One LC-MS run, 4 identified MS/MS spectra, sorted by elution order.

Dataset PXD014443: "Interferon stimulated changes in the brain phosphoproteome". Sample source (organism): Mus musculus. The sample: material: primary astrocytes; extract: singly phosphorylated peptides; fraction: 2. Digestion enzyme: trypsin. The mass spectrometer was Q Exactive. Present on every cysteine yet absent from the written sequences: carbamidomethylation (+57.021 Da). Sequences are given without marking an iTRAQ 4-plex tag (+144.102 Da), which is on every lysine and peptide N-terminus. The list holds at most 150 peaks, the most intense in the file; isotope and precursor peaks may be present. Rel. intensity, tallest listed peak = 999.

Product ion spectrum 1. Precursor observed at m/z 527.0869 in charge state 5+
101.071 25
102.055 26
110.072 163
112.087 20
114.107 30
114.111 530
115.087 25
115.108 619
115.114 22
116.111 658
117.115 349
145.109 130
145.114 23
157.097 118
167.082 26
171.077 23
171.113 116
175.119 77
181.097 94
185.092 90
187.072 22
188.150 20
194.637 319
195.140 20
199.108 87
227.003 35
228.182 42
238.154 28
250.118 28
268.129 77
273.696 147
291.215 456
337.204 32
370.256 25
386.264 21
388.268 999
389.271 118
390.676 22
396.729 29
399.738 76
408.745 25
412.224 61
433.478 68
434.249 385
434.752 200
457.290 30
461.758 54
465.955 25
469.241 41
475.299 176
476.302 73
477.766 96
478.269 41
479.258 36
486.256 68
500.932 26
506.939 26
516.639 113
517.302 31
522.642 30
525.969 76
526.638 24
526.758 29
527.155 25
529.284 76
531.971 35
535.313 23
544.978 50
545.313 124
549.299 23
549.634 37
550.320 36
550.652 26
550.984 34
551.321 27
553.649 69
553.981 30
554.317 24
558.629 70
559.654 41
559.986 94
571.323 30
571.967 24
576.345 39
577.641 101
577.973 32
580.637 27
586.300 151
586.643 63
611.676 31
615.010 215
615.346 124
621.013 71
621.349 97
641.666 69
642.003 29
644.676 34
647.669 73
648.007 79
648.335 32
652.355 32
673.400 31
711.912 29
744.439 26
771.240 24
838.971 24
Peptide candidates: {"AQGQIRS(ph)PTKTHTPSPTSPK": "85%", "AQGQIRSPTKTHT(ph)PSPTSPK": "10%"}
Localization is not certain.
PTMs: phosphorylation on S7
Formula: C102[13C]9H188N32[15N]3O36P
Precursor error: +2.8 ppm
Measured neutral mass: 2630.398 Da
Ions assigned (top candidate): 291.215 -> y1 +K; 388.268 -> y2 +P; 194.637 -> y2++; 475.299 -> y3 +S; 238.154 -> y3++; 576.345 -> y4 +T; 673.400 -> y5 +P; 337.204 -> y5++; 529.284 -> b4; 399.738 -> b6++ +IR; 479.258 -> b10+++; 558.629 -> b12+++ +TH; 370.256 -> y2-H2O; 457.290 -> y3-H2O; 434.249 -> b7-H3PO4++; 838.971 -> b13-H3PO4++; 188.150 -> a1; 157.097 -> int. PS-CO; 167.082 -> int. PS-H2O; 171.113 -> int. PT-CO; 181.097 -> int. PT-H2O; 185.092 -> int. PS; 199.108 -> int. PT; 101.071 -> immonium Q; 110.072 -> immonium H; 112.087 -> immonium R-NH3; 145.109 -> intact tag; 114.107 -> tag reporter; 114.111 -> tag reporter; 115.108 -> tag reporter; 115.114 -> tag reporter; 116.111 -> tag reporter; 117.115 -> tag reporter; 195.140 -> y2++ isotope; 389.271 -> y2 isotope; 434.752 -> b7-H3PO4++ isotope; 476.302 -> y3 isotope

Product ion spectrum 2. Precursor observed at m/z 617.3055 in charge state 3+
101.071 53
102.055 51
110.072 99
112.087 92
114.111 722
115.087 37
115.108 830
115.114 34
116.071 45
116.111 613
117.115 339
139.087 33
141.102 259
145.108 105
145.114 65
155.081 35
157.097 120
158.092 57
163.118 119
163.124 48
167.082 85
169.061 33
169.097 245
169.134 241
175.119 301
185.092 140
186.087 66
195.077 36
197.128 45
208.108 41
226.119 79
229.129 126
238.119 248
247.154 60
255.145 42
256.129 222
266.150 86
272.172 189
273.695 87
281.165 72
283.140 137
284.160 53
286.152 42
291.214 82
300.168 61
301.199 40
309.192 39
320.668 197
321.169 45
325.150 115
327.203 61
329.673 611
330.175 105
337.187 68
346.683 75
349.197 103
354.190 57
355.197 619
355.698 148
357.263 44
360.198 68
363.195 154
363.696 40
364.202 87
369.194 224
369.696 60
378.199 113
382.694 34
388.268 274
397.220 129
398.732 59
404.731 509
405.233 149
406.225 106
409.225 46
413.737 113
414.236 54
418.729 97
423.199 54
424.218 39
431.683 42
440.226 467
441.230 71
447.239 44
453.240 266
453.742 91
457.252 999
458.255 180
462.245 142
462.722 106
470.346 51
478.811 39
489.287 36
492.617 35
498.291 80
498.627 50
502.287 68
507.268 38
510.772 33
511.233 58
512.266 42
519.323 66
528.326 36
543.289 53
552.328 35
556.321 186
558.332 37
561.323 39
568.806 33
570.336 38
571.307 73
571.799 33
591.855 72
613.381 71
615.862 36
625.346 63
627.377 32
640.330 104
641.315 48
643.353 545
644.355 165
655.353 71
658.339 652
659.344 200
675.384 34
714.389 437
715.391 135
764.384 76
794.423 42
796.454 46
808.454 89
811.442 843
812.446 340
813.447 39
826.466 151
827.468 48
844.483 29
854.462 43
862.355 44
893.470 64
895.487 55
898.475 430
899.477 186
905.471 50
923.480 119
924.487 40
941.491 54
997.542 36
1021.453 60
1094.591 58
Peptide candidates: {"RNSSS(ph)PVSPASVPGQR": "90%", "RNSS(ph)SPVSPASVPGQR": "5%"}
Localization is not certain.
PTMs: phosphorylation on S5
Formula: C70[13C]3H125N25[15N]O28P
Precursor error: -1.0 ppm
Measured neutral mass: 1848.895 Da
Ions assigned (top candidate): 175.119 -> y1 +R; 360.198 -> y3 +GQ; 457.252 -> y4 +P; 229.129 -> y4++; 556.321 -> y5 +V; 643.353 -> y6 +S; 714.389 -> y7 +A; 811.442 -> y8 +P; 406.225 -> y8++; 898.475 -> y9 +S; 997.542 -> y10 +V; 1094.591 -> y11 +P; 502.287 -> b3 +RNS; 158.092 -> y1-NH3; 286.152 -> y2-NH3; 440.226 -> y4-NH3; 625.346 -> y6-H2O; 794.423 -> y8-NH3; 397.220 -> y8-H2O++; 571.307 -> b4-H2O; 658.339 -> b5-H3PO4; 329.673 -> b5-H3PO4++; 378.199 -> b6-H3PO4++; 854.462 -> b7-H3PO4; 941.491 -> b8-H3PO4; 1021.453 -> b8-H2O; 511.233 -> b8-H2O++; 141.102 -> int. PA-CO; 155.081 -> int. PG; 157.097 -> int. SP-CO; 167.082 -> int. SP-H2O; 169.097 -> int. PA; 169.134 -> int. PV-CO; 185.092 -> int. SP; 186.087 -> int. GQ; 197.128 -> int. PV; 238.119 -> int. SPA-H2O; 256.129 -> int. SPA; 266.150 -> int. PVS-H2O; 283.140 -> int. PGQ; 284.160 -> int. PVS; 355.197 -> int. VSPA; 101.071 -> immonium Q; 112.087 -> immonium R-NH3; 145.108 -> intact tag; 114.111 -> tag reporter; 115.108 -> tag reporter; 115.114 -> tag reporter; 116.111 -> tag reporter; 117.115 -> tag reporter; 330.175 -> b5-H3PO4++ isotope; 441.230 -> y4-NH3 isotope; 458.255 -> y4 isotope; 644.355 -> y6 isotope; 659.344 -> b5-H3PO4 isotope; 715.391 -> y7 isotope; 812.446 -> y8 isotope; 813.447 -> y8 2nd isotope; 899.477 -> y9 isotope

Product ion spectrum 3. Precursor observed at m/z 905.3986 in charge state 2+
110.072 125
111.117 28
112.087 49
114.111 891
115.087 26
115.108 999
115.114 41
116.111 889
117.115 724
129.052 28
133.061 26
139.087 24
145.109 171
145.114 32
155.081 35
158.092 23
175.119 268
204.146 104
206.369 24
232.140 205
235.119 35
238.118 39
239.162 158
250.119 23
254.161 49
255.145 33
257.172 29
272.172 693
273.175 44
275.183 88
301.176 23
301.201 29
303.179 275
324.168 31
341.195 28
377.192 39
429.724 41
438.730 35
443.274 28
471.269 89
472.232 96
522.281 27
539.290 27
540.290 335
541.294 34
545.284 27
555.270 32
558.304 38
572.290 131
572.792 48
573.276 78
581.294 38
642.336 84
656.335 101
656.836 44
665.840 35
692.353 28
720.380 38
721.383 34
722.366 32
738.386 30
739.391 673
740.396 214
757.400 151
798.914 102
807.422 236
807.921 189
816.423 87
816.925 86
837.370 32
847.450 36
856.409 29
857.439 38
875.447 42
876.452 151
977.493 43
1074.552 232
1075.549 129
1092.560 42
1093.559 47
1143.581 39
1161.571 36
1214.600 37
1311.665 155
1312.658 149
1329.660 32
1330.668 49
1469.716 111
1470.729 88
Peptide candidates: {"SAPAS(ph)PTHPGLMS(ph)PR": "95%"}
PTMs: phosphorylation on S5 and phosphorylation on S13
Formula: C68[13C]3H118N21[15N]O27P2S
Precursor error: +1.3 ppm
Measured neutral mass: 1808.783 Da
Ions assigned: 175.119 -> y1 +R; 272.172 -> y2 +P; 837.370 -> y7; 232.140 -> b1 +S; 303.179 -> b2 +A; 471.269 -> b4 +PA; 158.092 -> y1-NH3; 254.161 -> y2-H2O; 255.145 -> y2-NH3; 341.195 -> y3-H3PO4; 472.232 -> y4-H3PO4; 642.336 -> y6-H3PO4; 739.391 -> y7-H3PO4; 876.452 -> y8-H3PO4; 438.730 -> y8-H3PO4++; 977.493 -> y9-H3PO4; 1074.552 -> y10-H3PO4; 540.290 -> b5-H3PO4; 738.386 -> b7-H3PO4; 875.447 -> b8-H3PO4; 204.146 -> a1; 275.183 -> a2; 443.274 -> a4; 856.409 -> precursor-H3PO4++; 155.081 -> int. PG; 235.119 -> int. HP; 110.072 -> immonium H; 112.087 -> immonium R-NH3; 145.109 -> intact tag; 114.111 -> tag reporter; 115.108 -> tag reporter; 115.114 -> tag reporter; 116.111 -> tag reporter; 117.115 -> tag reporter; 273.175 -> y2 isotope; 541.294 -> b5-H3PO4 isotope; 740.396 -> y7-H3PO4 isotope; 1075.549 -> y10-H3PO4 isotope

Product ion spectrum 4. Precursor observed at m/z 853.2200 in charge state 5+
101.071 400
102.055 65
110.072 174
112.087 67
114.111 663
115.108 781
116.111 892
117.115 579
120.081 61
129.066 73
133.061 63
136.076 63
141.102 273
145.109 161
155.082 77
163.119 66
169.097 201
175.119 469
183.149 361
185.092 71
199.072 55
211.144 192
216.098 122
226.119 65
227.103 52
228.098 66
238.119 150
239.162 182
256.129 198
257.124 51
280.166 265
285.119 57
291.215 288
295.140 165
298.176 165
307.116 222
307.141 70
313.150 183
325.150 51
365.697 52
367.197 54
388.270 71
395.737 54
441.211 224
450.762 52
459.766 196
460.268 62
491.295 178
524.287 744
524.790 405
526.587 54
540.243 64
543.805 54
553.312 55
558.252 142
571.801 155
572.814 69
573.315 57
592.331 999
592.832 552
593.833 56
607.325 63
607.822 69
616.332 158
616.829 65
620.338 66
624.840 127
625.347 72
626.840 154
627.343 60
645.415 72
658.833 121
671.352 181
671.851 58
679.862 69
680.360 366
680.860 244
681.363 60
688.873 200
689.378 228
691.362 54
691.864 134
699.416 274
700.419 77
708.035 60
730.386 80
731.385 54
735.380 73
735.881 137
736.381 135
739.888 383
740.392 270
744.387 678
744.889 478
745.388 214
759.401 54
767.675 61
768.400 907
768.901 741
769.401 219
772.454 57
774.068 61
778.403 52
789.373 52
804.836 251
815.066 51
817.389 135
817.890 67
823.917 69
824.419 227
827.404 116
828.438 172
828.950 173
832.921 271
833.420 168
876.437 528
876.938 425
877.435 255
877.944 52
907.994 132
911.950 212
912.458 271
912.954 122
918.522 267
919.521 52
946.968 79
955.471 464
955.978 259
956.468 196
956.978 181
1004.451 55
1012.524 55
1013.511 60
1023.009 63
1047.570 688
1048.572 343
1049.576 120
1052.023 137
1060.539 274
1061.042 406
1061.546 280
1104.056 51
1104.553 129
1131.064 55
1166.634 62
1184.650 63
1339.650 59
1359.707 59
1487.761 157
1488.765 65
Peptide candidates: {"KANSTQEPSQQPASSGASPLSASEGPES(ph)PGSSRPSVAGLR": "99%"}
PTMs: phosphorylation on S28
Formula: C167[13C]6H286N53[15N]2O68P
Precursor error: +3.4 ppm
Measured neutral mass: 4261.064 Da
Ions assigned: 175.119 -> y1 +R; 699.416 -> y7; 543.805 -> y11++; 592.331 -> y12++ +P; 817.389 -> y16++; 1004.451 -> y20++; 395.737 -> b5++; 918.522 -> b6 +Q; 459.766 -> b6++; 1047.570 -> b7 +E; 524.287 -> b7++; 572.814 -> b8++ +P; 616.332 -> b9++ +S; 1359.707 -> b10 +Q; 680.360 -> b10++; 1487.761 -> b11 +Q; 744.387 -> b11++; 828.438 -> b13++ +PA; 1023.009 -> b18++; 1166.634 -> y12-NH3; 626.840 -> y13-H3PO4++; 691.362 -> y14-H3PO4++; 739.888 -> y15-H3PO4++; 768.400 -> y16-H3PO4++; 832.921 -> y17-H3PO4++; 876.437 -> y18-H3PO4++; 911.950 -> y19-H3PO4++; 955.471 -> y20-H3PO4++; 1060.539 -> y22-H3PO4++; 1104.056 -> y23-H3PO4++; 772.454 -> b5-H2O; 450.762 -> b6-H2O++; 607.325 -> b9-H2O++; 607.822 -> b9-NH3++; 671.352 -> b10-H2O++; 735.380 -> b11-H2O++; 735.881 -> b11-NH3++; 129.066 -> int. GA; 141.102 -> int. PA-CO; 155.082 -> int. GP; 169.097 -> int. PA; 183.149 -> int. PL-CO; 185.092 -> int. PS; 211.144 -> int. PL; 216.098 -> int. SQ; 226.119 -> int. QP; 227.103 -> int. EP; 238.119 -> int. PAS-H2O; 256.129 -> int. PAS; 257.124 -> int. QQ; 280.166 -> int. SPL-H2O; 295.140 -> int. PSQ-H2O; 298.176 -> int. SPL; 313.150 -> int. PSQ; 441.211 -> int. PSQQ; 101.071 -> immonium Q; 102.055 -> immonium E; 112.087 -> immonium R-NH3; 145.109 -> intact tag; 114.111 -> tag reporter; 115.108 -> tag reporter; 116.111 -> tag reporter; 117.115 -> tag reporter; 460.268 -> b6++ isotope; 524.790 -> b7++ isotope; 573.315 -> b8++ isotope; 592.832 -> y12++ isotope; 616.829 -> b9++ isotope; 627.343 -> y13-H3PO4++ isotope; 671.851 -> b10-H2O++ isotope; 680.860 -> b10++ isotope; 681.363 -> b10++ 2nd isotope; 700.419 -> y7 isotope; 736.381 -> b11-NH3++ isotope; 740.392 -> y15-H3PO4++ isotope; 744.889 -> b11++ isotope; 745.388 -> b11++ 2nd isotope; 768.901 -> y16-H3PO4++ isotope; 769.401 -> y16-H3PO4++ 2nd isotope; 817.890 -> y16++ isotope; 833.420 -> y17-H3PO4++ isotope; 876.938 -> y18-H3PO4++ isotope; 877.435 -> y18-H3PO4++ 2nd isotope; 877.944 -> y18-H3PO4++ 3rd isotope; 912.458 -> y19-H3PO4++ isotope; 912.954 -> y19-H3PO4++ 2nd isotope; 919.521 -> b6 isotope; 955.978 -> y20-H3PO4++ isotope; 1048.572 -> b7 isotope; 1049.576 -> b7 2nd isotope; 1061.042 -> y22-H3PO4++ isotope; 1061.546 -> y22-H3PO4++ 2nd isotope; 1104.553 -> y23-H3PO4++ isotope; 1488.765 -> b11 isotope